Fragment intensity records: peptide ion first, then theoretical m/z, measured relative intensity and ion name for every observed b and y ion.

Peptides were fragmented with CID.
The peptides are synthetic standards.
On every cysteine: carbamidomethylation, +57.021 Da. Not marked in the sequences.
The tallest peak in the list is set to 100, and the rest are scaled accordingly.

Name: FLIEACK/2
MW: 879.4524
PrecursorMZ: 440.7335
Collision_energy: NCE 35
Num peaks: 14
147.113 2 y1
254.115 1 y4^2
261.160 42 b2
307.143 1 y2
310.657 4 y5^2
367.199 1 y6^2
374.244 8 b3
378.181 4 y3
503.286 2 b4
507.223 22 y4
574.324 1 b5
620.307 100 y5
733.391 4 y6
734.354 4 b6

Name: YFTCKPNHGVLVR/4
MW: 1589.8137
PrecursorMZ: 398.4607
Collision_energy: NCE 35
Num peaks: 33
175.119 1 y1
194.139 1 y3^2
227.478 1 y6^3
243.674 1 y4^2
272.184 1 y5^2
274.187 2 y2
297.843 2 y8^3
311.139 7 b2
340.542 2 y9^3
340.714 2 y6^2
350.160 1 b8^3
350.660 1 b5^2
369.168 2 b9^3
387.271 18 y3
393.885 1 y10^3
412.187 1 b3
427.568 100 y11^3
439.885 1 b11^3
446.262 7 y8^2
476.591 55 y12^3
486.340 1 y4
510.309 2 y9^2
524.737 6 b8^2
543.361 2 y5
553.248 2 b9^2
572.217 1 b4
590.324 1 y10^2
640.848 1 y11^2
659.324 1 b11^2
680.420 1 y6
700.312 1 b5
794.463 1 y7
911.408 1 b7

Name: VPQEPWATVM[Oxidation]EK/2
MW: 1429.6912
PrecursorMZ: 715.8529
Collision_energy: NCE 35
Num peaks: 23
276.155 1 y2
325.187 3 b3
423.191 5 y3
440.715 1 y7^2
454.230 22 b4
489.242 7 y8^2
522.259 5 y4
551.282 1 b5
617.792 4 y10^2
623.307 10 y5
666.319 100 y11^2
694.344 11 y6
737.362 2 b6
808.399 4 b7
880.423 4 y7
909.446 2 b8
977.476 88 y8
1008.515 3 b9
1106.519 18 y9
1155.550 2 b10
1234.577 10 y10
1284.593 3 b11
1331.630 1 y11

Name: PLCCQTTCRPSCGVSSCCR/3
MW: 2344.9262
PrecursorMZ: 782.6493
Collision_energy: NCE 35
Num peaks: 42
248.094 1 y3^2
335.126 1 y5^2
335.150 1 y2
371.175 4 b3
413.171 1 y7^2
493.186 1 y8^2
495.180 1 y3
531.205 2 b4
582.212 2 y4
585.228 2 y10^2
589.249 5 b9^2
659.264 4 b5
663.279 6 y11^2
669.244 9 y5
681.292 6 b11^2
743.294 16 y12^2
760.312 14 b6
761.307 9 b12^2
768.313 7 y6
789.818 1 b13^2
793.818 15 y13^2
825.334 5 y7
839.352 3 b14^2
844.342 30 y14^2
861.359 1 b7
882.868 1 b15^2
908.371 21 y15^2
926.384 1 b16^2
985.365 3 y8
988.387 51 y16^2
1006.399 1 b17^2
1021.390 1 b8
1068.402 100 y17^2
1072.397 2 y9
1086.415 1 b18^2
1124.944 17 y18^2
1169.450 7 y10
1177.491 1 b9
1274.544 1 b10
1325.551 1 y11
1361.576 1 b11
1521.607 1 b12